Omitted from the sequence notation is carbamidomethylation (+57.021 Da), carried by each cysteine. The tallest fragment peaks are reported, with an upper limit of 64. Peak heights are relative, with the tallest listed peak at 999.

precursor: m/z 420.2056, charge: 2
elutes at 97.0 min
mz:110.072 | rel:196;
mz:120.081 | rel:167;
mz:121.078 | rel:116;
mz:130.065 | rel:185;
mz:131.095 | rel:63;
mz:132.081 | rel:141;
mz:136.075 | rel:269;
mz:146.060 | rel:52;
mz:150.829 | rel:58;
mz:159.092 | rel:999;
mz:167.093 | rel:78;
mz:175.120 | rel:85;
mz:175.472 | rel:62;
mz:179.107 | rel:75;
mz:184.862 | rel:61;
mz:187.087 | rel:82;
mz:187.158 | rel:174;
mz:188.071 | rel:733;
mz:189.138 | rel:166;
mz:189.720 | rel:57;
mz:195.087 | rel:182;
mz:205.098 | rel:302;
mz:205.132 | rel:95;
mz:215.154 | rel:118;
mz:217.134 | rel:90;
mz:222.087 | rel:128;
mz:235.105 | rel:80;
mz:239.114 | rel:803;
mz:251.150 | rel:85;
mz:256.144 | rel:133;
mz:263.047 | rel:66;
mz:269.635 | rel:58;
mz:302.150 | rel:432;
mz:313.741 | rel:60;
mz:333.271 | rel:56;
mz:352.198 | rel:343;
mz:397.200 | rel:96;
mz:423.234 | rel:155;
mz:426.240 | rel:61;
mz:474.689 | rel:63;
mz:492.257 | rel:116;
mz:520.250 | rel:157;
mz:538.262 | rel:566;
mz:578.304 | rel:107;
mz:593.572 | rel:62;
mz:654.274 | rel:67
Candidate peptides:
* THLADPW - 98%
Modified residues: none | Monoisotopic mass: 838.3974 Da | Mass error: -0.8 ppm | Intensity explained: 50% | Cleavages seen: 5 of 6 | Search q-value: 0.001 | Observed mass: 838.397 Da | Cleavage: one end was not made by the enzyme | Order taken from the database: T1-H2
Peak annotations: y1 = 205.098; y2 = 302.150; b2 = 239.114; b3 = 352.198; b4 = 423.234; b5 = 538.262; b5++ = 269.635; y1-H2O = 187.087; b5-H2O = 520.250; HL internal = 251.150; immonium H = 110.072; immonium W = 159.092

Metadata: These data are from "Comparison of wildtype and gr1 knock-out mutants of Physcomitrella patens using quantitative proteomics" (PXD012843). Taxon: Physcomitrium patens. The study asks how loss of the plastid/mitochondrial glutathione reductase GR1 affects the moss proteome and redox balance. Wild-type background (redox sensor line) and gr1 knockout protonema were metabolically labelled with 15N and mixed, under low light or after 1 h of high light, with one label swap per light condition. Sample conditions: material: protonema; treatment: low light; mixed genotypes: wild type background (plastid roGFP2 sensor line) and gr1 knockout. Digestion protease: trypsin. For these measurements the instrument was Q Exactive and fragmentation was done by HCD.